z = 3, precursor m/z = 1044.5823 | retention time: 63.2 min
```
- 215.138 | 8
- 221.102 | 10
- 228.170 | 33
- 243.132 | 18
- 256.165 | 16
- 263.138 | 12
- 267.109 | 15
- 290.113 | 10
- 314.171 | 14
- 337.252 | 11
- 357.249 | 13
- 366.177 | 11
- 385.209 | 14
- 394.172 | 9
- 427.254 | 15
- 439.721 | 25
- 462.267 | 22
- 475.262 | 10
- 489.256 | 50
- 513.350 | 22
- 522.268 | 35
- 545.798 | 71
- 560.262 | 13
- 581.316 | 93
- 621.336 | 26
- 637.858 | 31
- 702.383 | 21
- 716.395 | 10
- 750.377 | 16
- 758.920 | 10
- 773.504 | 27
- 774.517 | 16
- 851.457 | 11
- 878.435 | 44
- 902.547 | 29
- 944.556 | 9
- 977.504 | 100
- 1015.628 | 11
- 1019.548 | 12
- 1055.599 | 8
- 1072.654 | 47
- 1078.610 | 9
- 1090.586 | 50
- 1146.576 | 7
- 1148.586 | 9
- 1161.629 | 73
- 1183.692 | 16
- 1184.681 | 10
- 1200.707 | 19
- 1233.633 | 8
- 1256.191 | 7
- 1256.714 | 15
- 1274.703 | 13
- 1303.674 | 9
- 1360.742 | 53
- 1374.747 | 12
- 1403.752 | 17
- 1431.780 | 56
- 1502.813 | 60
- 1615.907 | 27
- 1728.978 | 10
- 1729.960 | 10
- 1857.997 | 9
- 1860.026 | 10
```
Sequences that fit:
- (+57.02)-VVEHVEQVLAIELLAAC(+57.02)QGIEFLRPLK: favoured, 70%
- anything else: outside chance, 30%
Measured neutral mass: 3130.725 Da
Ion assignments:
ion	m/z
b8	977.504
b10++	581.316
b10	1161.629
b9++	545.798
y13	1502.813
y12	1431.780
y11	1360.742
b9	1090.586
b8++	489.256
y9	1072.654
b7	878.435
b4	522.268
a2	228.170
b11++	637.858
y7	902.547
y6	773.504
y14	1615.907
b5	621.336
b7++	439.721
y4	513.350
b12++	702.383
y10	1200.707
internal-IE	243.132
b12	1403.752
b6	750.377
y10-NH3	1183.692
b2	256.165
internal-LAIE	427.254
internal-EH	267.109
internal-AIE	314.171
b3	385.209
y3	357.249
b11	1274.703
internal-VEH	366.177
y8	1015.628
y12++	716.395
y15	1728.978
b13++	758.920
internal-IE-CO	215.138
y22++	1256.191

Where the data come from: Protease used: trypsin. Note that fragmentation was by HCD.